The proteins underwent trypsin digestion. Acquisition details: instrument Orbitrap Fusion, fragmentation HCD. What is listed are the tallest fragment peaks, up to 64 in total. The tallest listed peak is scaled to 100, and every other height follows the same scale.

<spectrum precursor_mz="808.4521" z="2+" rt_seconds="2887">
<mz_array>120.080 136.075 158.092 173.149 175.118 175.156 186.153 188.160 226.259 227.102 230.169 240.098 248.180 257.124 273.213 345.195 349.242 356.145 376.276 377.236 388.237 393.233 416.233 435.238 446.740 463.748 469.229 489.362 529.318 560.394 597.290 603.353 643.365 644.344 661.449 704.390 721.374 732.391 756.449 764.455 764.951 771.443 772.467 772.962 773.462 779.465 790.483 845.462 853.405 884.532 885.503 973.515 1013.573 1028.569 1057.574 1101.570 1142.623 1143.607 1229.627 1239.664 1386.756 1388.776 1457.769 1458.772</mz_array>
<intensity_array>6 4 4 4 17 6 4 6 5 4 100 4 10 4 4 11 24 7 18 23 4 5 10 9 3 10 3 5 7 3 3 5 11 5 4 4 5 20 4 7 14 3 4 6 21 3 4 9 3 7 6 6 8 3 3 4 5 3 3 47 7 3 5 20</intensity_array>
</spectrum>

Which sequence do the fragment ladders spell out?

Precursor record: m/z 808.4521 | charge 2+ | neutral mass 1614.890 Da.

y series read C-terminus first; origin at water plus a proton (19.018):
y1 175.118: +156.100 = R
y 771.443: +596.325 = a stretch of undetermined residues
y 884.532: +113.089 = L/I
y 1013.573: +129.041 = E
y 1142.623: +129.050 = E
y 1239.664: +97.041 = P
MH+ exceeds the last y ion by 376.23, corresponding to F with the terminal +229.16

The b ladder begins at 1.007 (a proton) and is read from the N-terminus:
b1 377.236: +376.229 = F with the terminal +229.16
b 845.462: +468.226 = a stretch of undetermined residues
b 973.515: +128.053 = Q
b 1101.570: +128.055 = Q
b 1229.627: +128.057 = Q
Beyond the last b ion, up to the whole peptide (MH+, less water): 368.26 = a stretch of undetermined residues

Given the precursor mass, the b ion at 1229.627 and the y ion at 175.118 break bonds that are 212.16 apart: a gap that may be L/I + V (this step gives no order)

These singly charged ions give only part of the sequence: (+229.16)-FPEELQQQ(212.16 Da)R. I and L are not distinguished.

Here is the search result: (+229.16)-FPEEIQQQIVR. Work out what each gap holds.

212.16 Da is IV, whose residues add up to 212.152.
Calculated mass 1614.893 Da; observed 1614.890 Da.

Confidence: 99%
Assignments:
120.080  Imm-F
158.092  y1-NH3
175.118  y1
230.169  cleaved tag
349.242  a1
356.145  internal PEE
377.236  b1
469.229  internal PEEI
597.290  internal PEEIQ
771.443  y6
845.462  b5
884.532  y7
973.515  b6
1013.573  y8
1101.570  b7
1142.623  y9
1229.627  b8
1239.664  y10